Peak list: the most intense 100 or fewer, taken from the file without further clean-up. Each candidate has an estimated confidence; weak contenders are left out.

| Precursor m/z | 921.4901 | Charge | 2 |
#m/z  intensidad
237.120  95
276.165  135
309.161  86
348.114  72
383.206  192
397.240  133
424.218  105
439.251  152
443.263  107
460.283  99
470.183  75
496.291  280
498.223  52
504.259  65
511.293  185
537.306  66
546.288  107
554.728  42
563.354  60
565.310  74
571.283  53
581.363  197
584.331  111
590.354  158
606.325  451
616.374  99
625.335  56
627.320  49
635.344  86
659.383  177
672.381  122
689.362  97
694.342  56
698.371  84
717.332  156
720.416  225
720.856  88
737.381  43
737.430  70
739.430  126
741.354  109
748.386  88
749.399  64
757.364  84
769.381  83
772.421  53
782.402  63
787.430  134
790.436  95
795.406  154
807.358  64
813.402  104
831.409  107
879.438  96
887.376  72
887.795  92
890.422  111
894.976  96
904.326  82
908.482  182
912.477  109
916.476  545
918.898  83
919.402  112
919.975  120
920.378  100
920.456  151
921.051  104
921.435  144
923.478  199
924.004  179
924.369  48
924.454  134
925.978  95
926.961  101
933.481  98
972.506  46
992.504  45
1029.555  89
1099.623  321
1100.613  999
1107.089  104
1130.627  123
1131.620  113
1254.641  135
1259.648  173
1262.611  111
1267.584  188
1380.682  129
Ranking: {"[+26.0157]-LGWISETIEQAQAITR": 0.85, "none of these": 0.15}
Calculated mass: 1840.9683 Da; Residues the ladder does not order: L1-W3, A13-I14, T15-R16
Ions assigned:
y2+	276.165
y4+	460.283
y6+	659.383
y7+	787.430
y8+	916.476
y9+	1029.555
y10+	1130.627
y11+	1259.648
b3+	383.206
b4+	496.291
b7+	813.402
b11+	1254.641
y4-NH3+	443.263
b5-H2O+	565.310
b6-H2O+	694.342
b7-H2O+	795.406
b8-H2O+	908.482
p-H2O++	912.477

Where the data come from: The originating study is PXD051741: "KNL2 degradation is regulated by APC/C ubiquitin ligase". Sample from Arabidopsis thaliana. The sample: extract: IgG bead affinity purification, in-gel tryptic digest. Protein digestion was performed with trypsin. Analysis was carried out on maXis.